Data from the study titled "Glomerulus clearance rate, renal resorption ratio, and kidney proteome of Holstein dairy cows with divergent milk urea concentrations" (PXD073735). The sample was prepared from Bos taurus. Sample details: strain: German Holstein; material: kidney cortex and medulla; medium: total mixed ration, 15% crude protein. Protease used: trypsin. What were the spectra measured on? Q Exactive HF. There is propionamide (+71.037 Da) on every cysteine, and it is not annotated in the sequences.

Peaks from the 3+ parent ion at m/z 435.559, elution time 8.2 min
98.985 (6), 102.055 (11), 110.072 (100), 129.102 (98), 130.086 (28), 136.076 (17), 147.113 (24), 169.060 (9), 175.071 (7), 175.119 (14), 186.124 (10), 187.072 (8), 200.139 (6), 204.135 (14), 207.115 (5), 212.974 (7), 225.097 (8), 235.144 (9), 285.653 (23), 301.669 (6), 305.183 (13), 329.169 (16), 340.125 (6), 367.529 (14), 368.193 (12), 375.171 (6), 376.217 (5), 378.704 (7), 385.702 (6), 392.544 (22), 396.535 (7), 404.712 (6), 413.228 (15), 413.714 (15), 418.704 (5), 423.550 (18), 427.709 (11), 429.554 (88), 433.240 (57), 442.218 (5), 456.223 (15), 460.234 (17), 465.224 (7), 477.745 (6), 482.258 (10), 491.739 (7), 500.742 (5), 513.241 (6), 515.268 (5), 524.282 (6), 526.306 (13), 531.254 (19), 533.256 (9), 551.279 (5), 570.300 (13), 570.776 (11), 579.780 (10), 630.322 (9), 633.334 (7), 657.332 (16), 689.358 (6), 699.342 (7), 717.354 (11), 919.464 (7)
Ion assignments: a1 at 102.055 | imm. H at 110.072 | y1-H2O at 129.102 | y1-NH3 at 130.086 | imm. Y at 136.076 | y1 at 147.113 | b2-H2O at 169.060 | y2-H2O at 186.124 | b2 at 187.072 | int. AK at 200.139 | y2 at 204.135 | int. SH at 225.097 | y6++ at 285.653 | y3 at 305.183 | y7++ at 329.169 | y4 at 376.217 | y8++ at 378.704 | y12+++ at 392.544 | b8-H2O++ at 427.709 | parent-H2O+++ at 429.554 | y5 at 433.240 | b9-H2O++ at 456.223 | y9++ at 460.234 | b9++ at 465.224 | b10-H2O++ at 491.739 | b10++ at 500.742 | y10++ at 524.282 | b5-H2O at 531.254 | y6 at 570.300 | b12-H2O++ at 570.776 | b12++ at 579.780 | b6-H2O at 630.322 | y7 at 657.332 | b7-H2O at 717.354 | y9 at 919.464
First choice: EGAKYVSHGATGK (prob. 0.99)
Modifications: none; Chemical formula: C56H89N17O19; Share of listed intensity explained: 75%; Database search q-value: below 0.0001; Order not shown by the fragments: none